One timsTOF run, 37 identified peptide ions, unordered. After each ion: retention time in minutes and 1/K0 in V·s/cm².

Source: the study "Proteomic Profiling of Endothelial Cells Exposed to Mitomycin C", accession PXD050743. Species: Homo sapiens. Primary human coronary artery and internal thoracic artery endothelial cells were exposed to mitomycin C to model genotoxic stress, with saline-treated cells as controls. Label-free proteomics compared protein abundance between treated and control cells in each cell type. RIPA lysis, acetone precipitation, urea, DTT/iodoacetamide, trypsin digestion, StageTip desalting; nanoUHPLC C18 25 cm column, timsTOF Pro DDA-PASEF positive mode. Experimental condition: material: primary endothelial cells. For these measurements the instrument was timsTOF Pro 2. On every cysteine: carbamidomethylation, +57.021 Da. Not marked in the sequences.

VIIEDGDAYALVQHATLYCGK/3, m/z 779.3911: 47.0 min, 1/K0 1.028
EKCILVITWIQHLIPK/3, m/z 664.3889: 61.4 min, 1/K0 0.950
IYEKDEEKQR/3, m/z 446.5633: 5.5 min, 1/K0 0.810
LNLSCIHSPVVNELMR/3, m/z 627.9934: 45.5 min, 1/K0 0.847
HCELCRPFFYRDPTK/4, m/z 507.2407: 21.0 min, 1/K0 0.830
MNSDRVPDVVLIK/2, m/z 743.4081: 31.0 min, 1/K0 1.067
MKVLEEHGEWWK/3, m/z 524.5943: 25.5 min, 1/K0 0.835
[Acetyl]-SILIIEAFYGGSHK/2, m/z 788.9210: 62.7 min, 1/K0 1.119
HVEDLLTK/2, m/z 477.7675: 14.1 min, 1/K0 0.839
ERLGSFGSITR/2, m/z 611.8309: 19.1 min, 1/K0 0.920
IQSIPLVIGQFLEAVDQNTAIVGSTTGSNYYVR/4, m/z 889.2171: 64.2 min, 1/K0 1.169
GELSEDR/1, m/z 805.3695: 16.3 min, 1/K0 1.111
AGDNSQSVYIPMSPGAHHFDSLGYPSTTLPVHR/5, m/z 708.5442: 41.3 min, 1/K0 0.985
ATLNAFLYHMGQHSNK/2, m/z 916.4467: 29.2 min, 1/K0 1.174
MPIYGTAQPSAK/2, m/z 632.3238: 16.9 min, 1/K0 0.968
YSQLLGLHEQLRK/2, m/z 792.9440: 20.7 min, 1/K0 1.107
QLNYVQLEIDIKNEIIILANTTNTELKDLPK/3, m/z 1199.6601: 64.0 min, 1/K0 1.384
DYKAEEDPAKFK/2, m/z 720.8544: 11.1 min, 1/K0 1.001
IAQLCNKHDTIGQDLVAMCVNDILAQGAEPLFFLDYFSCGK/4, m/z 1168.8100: 63.8 min, 1/K0 1.044
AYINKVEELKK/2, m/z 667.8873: 12.5 min, 1/K0 0.991
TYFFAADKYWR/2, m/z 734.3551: 38.1 min, 1/K0 1.041
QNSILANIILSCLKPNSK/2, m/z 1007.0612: 56.6 min, 1/K0 1.266
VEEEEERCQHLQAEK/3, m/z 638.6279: 7.3 min, 1/K0 0.861
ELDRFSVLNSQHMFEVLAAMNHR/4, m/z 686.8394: 54.5 min, 1/K0 0.950
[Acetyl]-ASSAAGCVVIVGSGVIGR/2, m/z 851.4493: 48.5 min, 1/K0 1.190
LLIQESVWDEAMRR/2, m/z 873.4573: 43.5 min, 1/K0 1.156
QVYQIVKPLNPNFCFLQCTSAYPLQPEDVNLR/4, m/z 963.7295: 57.8 min, 1/K0 1.075
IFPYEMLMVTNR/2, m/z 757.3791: 55.0 min, 1/K0 1.047
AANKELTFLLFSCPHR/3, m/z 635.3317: 42.5 min, 1/K0 0.897
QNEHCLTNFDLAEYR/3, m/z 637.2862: 31.4 min, 1/K0 0.840
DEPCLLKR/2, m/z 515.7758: 13.8 min, 1/K0 0.856
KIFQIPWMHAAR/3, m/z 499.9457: 37.3 min, 1/K0 0.787
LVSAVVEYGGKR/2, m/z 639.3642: 16.2 min, 1/K0 1.012
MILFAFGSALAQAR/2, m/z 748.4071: 59.4 min, 1/K0 1.122
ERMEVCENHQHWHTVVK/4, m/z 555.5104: 11.1 min, 1/K0 0.800
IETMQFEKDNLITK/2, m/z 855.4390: 29.2 min, 1/K0 1.140
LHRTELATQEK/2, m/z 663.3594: 6.7 min, 1/K0 0.971